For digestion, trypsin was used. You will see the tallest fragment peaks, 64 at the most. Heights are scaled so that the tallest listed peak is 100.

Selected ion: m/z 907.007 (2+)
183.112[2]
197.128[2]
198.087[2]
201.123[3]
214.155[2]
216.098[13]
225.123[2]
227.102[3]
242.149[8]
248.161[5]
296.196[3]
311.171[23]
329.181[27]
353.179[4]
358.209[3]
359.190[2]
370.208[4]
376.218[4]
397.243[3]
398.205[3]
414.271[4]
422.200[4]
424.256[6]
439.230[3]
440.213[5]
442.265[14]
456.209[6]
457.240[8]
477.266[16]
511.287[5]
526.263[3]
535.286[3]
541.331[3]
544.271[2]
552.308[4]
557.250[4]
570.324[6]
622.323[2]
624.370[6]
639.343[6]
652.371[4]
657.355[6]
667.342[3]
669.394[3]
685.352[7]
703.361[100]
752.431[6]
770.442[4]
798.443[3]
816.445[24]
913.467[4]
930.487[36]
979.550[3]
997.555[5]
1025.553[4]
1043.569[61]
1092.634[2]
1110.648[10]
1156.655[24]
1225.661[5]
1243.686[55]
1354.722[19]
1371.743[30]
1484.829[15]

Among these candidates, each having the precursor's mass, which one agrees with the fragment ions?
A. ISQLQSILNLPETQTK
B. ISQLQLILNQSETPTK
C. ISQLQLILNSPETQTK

Answer: A, ISQLQSILNLPETQTK. Matches among the b and y ions: 18 for A, 8 for B and 12 for C.

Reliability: confident
Peak annotations:
183.11 b2-H2O+
198.09 internal-SQ-H2O
201.12 b2+
214.16 internal-QL-CO
216.10 internal-SQ
227.10 internal-PE
242.15 internal-QL
248.16 y2+
311.17 b3-H2O+
329.18 b3+
358.21 y3-H2O+
359.19 y3-NH3+
370.21 internal-QLQ
376.22 y3+
414.27 a4+
424.26 b4-H2O+
442.27 b4+
456.21 internal-PETQ
457.24 internal-SQLQ
477.27 y4+
552.31 b5-H2O+
570.32 b5+
639.34 b6-H2O+
657.36 b6+
685.35 y6-H2O+
703.36 y6+
752.43 b7-H2O+
770.44 b7+
816.45 y7+
913.47 y8-NH3+
930.49 y8+
979.55 b9-H2O+
1025.55 y9-H2O+
1043.57 y9+
1092.63 b10-H2O+
1110.65 b10+
1156.66 y10+
1243.69 y11+
1354.72 y12-NH3+
1371.74 y12+
1484.83 y13+